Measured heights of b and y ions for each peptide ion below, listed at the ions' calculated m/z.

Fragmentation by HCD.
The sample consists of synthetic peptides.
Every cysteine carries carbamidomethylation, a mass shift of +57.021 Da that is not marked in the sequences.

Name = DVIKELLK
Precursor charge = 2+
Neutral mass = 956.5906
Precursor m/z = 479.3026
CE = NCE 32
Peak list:
147.113;47 = y1
215.103;43 = b2
260.197;9 = y2
315.713;5 = y5^2
328.187;3 = b3
372.255;31 = y6^2
373.281;17 = y3
421.789;19 = y7^2
502.324;26 = y4
585.324;28 = b5
630.419;74 = y5
698.408;29 = b6
743.503;100 = y6
811.492;5 = b7

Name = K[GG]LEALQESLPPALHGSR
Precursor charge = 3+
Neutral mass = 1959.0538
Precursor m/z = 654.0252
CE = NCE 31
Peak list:
175.119;3 = y1
243.140;2 = b3^2
319.172;3 = y3
335.200;2 = b5^2
356.229;4 = b2
369.206;15 = y7^2
399.229;6 = b6^2
417.733;100 = y8^2
456.231;6 = y4
463.751;5 = b7^2
485.272;5 = b3
507.267;3 = b8^2
556.309;7 = b4
569.315;4 = y5
640.353;5 = y6
646.341;2 = y12^2
669.393;19 = b5
737.405;34 = y7
738.402;13 = y14^2
797.452;10 = b6
802.923;2 = y15^2
834.458;98 = y8
926.494;5 = b7
947.542;5 = y9
1013.526;12 = b8
1034.574;4 = y10
1126.610;8 = b9
1163.617;4 = y11

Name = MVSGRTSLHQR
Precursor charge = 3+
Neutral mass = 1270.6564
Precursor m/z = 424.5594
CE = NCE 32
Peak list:
175.119;10 = y1
220.622;1 = y3^2
231.116;3 = b2
303.178;4 = y2
371.204;2 = y6^2
440.236;5 = y3
477.765;4 = y8^2
521.281;100 = y9^2
570.815;56 = y10^2
640.353;4 = y5
741.400;6 = y6